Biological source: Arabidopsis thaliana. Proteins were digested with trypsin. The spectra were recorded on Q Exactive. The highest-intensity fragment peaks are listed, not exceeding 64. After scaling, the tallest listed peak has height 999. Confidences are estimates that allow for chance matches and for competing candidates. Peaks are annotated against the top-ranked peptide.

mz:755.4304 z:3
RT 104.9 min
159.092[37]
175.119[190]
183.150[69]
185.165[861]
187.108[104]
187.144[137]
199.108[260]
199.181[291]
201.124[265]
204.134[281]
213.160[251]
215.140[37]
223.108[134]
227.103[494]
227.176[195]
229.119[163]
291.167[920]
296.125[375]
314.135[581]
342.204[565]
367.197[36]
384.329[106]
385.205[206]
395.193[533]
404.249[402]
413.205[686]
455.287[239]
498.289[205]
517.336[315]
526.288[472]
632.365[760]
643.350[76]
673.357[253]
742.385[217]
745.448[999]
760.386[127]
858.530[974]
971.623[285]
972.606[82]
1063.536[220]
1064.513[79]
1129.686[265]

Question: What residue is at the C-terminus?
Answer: Lysine, written K.

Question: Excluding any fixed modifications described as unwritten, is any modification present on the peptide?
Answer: No, there is none to report.

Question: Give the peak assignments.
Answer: y2 at 204.134, y3 at 291.167, y4 at 404.249, y5 at 517.336, y6 at 632.365, y7 at 745.448, y8 at 858.530, y9 at 971.623, y11 at 1129.686, b2 at 213.160, b5 at 526.288, y2-NH3 at 187.108, a2 at 185.165, internal-TI-CO at 187.144, internal-PE-CO at 199.108, internal-IL-CO at 199.181, internal-LS at 201.124, internal-TI at 215.140, internal-PE at 227.103, internal-IL at 227.176, internal-LD at 229.119, internal-PES-H2O at 296.125, internal-PES at 314.135, internal-LLD at 342.204, internal-PESV at 413.205, internal-ILLD at 455.287, internal-PESVIF at 673.357

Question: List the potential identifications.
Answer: VIPESVIFSYGTILLDLLSGK
Certainty: 99%

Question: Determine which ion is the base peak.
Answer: The peak at m/z 745.448 is assigned to y7, which represents the last 7 residues (LDLLSGK), charge 1+.

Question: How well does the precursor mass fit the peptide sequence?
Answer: Computed m/z 755.4311, giving -1.0 ppm error.

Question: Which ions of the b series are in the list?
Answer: b2 and b5.